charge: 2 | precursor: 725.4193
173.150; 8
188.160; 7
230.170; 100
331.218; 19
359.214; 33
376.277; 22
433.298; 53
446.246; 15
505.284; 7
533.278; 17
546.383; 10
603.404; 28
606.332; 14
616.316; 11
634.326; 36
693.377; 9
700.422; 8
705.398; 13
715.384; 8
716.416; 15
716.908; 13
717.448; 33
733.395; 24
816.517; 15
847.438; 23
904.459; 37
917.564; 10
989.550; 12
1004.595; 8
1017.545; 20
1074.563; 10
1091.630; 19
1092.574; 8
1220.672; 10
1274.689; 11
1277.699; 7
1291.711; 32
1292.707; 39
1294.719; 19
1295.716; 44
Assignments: 376.277 (y1 +K[TMT6plex]), 433.298 (y2 +G), 546.383 (y3 +I), 603.404 (y4 +G), 717.448 (y5 +N), 816.517 (y6 +V), 917.564 (y7 +T), 1004.595 (y8 +S), 1091.630 (y9 +S), 359.214 (b1 +[TMT6plex]-E), 446.246 (b2 +S), 533.278 (b3 +S), 634.326 (b4 +T), 733.395 (b5 +V), 847.438 (b6 +N), 904.459 (b7 +G), 1017.545 (b8 +I), 1074.563 (b9 +G), 700.422 (y5-NH3), 616.316 (b4-H2O), 715.384 (b5-H2O), 331.218 (a1), 505.284 (a3), 606.332 (a4), 705.398 (a5), 989.550 (a8), 716.416 (prec-H2O²⁺), 716.908 (prec-NH3²⁺), 230.170 (tag ion)
Best candidate: [TMT6plex]-ESSTVNGIGK[TMT6plex]
Reliability: 99%
Elemental formula: C56[13C]8H110N14[15N]2O21
Calculated monoisotopic mass: 1448.8241 Da
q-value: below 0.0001
Taxon: Drosophila melanogaster
Observed mass: 1448.824 Da

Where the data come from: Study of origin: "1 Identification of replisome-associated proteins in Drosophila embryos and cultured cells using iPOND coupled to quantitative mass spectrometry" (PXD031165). Organism: Drosophila melanogaster. Conditions of this sample: extract: iPOND streptavidin pull-down of EdU-labelled nascent chromatin; multiplexed conditions: EdU pulse and thymidine chase replicates. Proteins were cut into peptides with trypsin. The spectra were recorded with HCD fragmentation.